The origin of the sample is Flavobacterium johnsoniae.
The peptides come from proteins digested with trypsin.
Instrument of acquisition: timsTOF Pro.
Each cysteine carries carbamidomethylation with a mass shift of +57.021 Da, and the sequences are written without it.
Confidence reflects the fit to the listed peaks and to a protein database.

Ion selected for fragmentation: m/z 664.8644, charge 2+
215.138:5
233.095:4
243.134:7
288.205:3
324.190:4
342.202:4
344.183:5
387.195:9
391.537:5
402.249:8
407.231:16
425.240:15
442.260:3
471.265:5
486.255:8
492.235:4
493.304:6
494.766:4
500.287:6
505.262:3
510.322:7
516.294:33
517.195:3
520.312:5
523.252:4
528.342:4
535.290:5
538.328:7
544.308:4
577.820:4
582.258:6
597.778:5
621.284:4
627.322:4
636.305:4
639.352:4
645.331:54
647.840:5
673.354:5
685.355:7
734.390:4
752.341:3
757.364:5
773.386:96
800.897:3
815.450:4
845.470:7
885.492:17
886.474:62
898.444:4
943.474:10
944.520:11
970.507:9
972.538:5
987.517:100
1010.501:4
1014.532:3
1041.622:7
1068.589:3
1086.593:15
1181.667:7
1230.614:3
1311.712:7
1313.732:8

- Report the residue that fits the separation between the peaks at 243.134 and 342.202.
  The difference is 99.068, which corresponds to valine (V), residue mass 99.068.

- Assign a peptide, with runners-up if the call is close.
  ELVTLQENNIR
Conf.: secure, 99%
Could also be: none in contention

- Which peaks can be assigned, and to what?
  - 215.138: a2
- 243.134: b2
- 288.205: y2
- 324.190: b3-H2O
- 342.202: b3
- 387.195: y6++
- 402.249: y3
- 425.240: b4-H2O
- 516.294: y4
- 535.290: y9-NH3++
- 538.328: b5-H2O
- 627.322: y5-H2O
- 645.331: y5
- 773.386: y6
- 886.474: y7
- 970.507: y8-NH3
- 987.517: y8
- 1068.589: y9-H2O
- 1086.593: y9
- 1181.667: y10-H2O

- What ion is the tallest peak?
  m/z: 987.517 | Ion: y8 | Description: the last 8 residues (TLQENNIR), charge 1+